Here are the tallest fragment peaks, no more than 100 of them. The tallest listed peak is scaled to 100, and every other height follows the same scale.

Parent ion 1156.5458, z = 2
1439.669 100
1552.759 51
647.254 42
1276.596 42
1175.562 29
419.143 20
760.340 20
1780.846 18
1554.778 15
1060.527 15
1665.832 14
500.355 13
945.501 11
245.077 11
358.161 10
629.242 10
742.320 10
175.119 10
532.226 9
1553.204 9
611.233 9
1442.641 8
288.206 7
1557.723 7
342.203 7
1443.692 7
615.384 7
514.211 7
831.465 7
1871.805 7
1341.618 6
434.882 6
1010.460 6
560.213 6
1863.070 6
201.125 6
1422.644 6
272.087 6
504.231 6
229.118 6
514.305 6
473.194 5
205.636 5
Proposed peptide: SSDELDIIYTDDNSEDLVLR
Probability: 0.99
PTMs: none
Formula: C97H154N24O41
Precursor mass error: +2.9 ppm
Bond coverage: 14 of 19
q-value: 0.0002
Specificity: one end was not made by the enzyme
Order taken from the database: S1-E4, S14-E15, L17-V18
Peak assignments: y12 1439.669, y13 1552.759, b6 647.254, y11 1276.596, y10 1175.562, b4 419.143, b7 760.340, y15 1780.846, y9 1060.527, y14 1665.832, y4 500.355, y8 945.501, int(DE) 245.077, int(DEL) 358.161, b6-H2O 629.242, b7-H2O 742.320, y1 175.119, b5 532.226, y2 288.206, int(LDI) 342.203, y5 615.384, b5-H2O 514.211, y7 831.465, int(LD-CO) 201.125, y12-NH3 1422.644, b3-H2O 272.087, a5 504.231, int(LD) 229.118

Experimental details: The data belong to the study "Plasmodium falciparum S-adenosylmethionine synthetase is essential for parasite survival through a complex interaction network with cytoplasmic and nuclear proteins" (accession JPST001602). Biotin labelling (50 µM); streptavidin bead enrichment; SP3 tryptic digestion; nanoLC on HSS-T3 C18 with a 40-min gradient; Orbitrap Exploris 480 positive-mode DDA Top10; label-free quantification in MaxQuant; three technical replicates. The sample: organism: Plasmodium falciparum; strain: NF54; extract: streptavidin pull-down of biotinylated proteins; method: nanoLC-MS/MS Orbitrap Exploris 480 DDA positive mode. Proteins were proteolysed with trypsin. These are HCD spectra.